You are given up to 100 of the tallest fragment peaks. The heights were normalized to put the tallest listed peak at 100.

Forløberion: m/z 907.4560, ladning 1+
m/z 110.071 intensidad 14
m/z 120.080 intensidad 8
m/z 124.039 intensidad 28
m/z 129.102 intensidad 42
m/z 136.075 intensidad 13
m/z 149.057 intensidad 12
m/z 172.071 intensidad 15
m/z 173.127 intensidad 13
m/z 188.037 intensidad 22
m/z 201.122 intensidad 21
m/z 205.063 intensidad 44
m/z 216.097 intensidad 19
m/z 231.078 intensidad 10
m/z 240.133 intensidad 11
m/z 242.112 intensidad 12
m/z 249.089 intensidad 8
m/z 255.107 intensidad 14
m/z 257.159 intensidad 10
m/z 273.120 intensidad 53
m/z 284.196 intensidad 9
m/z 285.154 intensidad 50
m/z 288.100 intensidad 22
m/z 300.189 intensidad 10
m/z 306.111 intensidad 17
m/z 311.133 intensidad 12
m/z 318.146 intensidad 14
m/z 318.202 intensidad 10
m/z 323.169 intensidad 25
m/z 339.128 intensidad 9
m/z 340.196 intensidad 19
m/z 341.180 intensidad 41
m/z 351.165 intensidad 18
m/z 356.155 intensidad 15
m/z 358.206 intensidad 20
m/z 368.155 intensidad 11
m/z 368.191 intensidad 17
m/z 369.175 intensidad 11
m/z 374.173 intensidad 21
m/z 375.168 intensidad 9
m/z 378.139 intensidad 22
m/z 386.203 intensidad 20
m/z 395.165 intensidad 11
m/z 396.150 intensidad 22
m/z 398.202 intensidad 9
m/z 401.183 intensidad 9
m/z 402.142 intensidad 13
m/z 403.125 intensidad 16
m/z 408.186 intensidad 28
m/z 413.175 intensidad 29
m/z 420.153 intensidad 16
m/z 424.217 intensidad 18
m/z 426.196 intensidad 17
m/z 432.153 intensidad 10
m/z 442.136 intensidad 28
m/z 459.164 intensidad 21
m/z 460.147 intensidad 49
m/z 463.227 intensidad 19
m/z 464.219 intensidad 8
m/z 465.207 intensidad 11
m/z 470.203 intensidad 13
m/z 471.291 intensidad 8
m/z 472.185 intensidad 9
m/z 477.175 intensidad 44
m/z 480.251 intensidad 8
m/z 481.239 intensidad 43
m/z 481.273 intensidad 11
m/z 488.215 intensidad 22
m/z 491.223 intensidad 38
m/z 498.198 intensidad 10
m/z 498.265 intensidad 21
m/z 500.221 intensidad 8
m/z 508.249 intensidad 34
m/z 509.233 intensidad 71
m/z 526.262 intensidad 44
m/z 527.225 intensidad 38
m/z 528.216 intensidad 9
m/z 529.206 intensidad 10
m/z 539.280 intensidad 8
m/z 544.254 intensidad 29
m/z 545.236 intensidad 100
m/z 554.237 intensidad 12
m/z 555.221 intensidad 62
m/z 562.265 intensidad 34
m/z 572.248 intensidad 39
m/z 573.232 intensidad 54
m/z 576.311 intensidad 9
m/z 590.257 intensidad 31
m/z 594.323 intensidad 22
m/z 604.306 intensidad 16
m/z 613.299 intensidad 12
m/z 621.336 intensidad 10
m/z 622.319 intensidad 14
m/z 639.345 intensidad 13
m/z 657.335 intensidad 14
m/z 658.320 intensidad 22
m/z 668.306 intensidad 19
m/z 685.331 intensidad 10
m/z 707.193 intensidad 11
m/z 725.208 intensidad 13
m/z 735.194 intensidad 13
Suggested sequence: GM[Oxidation]TNGILSV
Confidence in the match: 99%
Close rivals: nothing close
Calculated monoisotopic mass: 906.4481 Da
Cleavages seen: 5 of 8
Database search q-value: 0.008
Order taken from the database: G1-M2, L7-V9
Explained peaks: 573.232 = b6-NH3, 460.147 = b5-NH3, 205.063 = b2, 526.262 = b6-CH4SO, 477.175 = b5, 572.248 = b6-H2O, 562.265 = a6, 590.257 = b6, 413.175 = b5-CH4SO, 459.164 = b5-H2O, 306.111 = b3, 420.153 = b4, 403.125 = b4-NH3, 356.155 = b4-CH4SO, 639.345 = b7-CH4SO, 402.142 = b4-H2O, 242.112 = b3-CH4SO, 300.189 = y3-H2O, 318.202 = y3, 685.331 = b7-H2O

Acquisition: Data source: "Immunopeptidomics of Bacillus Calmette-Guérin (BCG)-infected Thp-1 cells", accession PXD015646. The study looks for mycobacterial peptides presented by HLA molecules on THP-1 macrophages infected with BCG, to find new tuberculosis vaccine antigens. HLA class I (W6/32) peptides were eluted from infected cells under several conditions (live or heat-killed BCG, with or without IFN-gamma plus anti-IL10, harvested at 1 or 7 days). Each sample was split into two HPLC fraction pools. PMA-differentiated THP-1 cells infected with BCG-GFP; lysis, immunoprecipitation with W6/32 (HLA class I), acid elution, RP-HPLC cleanup into two pooled fractions (odd/even); nanoLC-MS/MS on Orbitrap Fusion Lumos, HCD, searched with no enzyme specificity. Sample details: organism: Homo sapiens infected with Mycobacterium bovis BCG; strain: THP-1; material: macrophage-like cells (PMA-differentiated); treatment: infection with BCG-GFP; extract: HLA class I-bound peptides (W6/32 immunoprecipitation); fraction: pooled even HPLC fractions. Enzyme field: none; sample not digested. Source instrument: Orbitrap Fusion Lumos.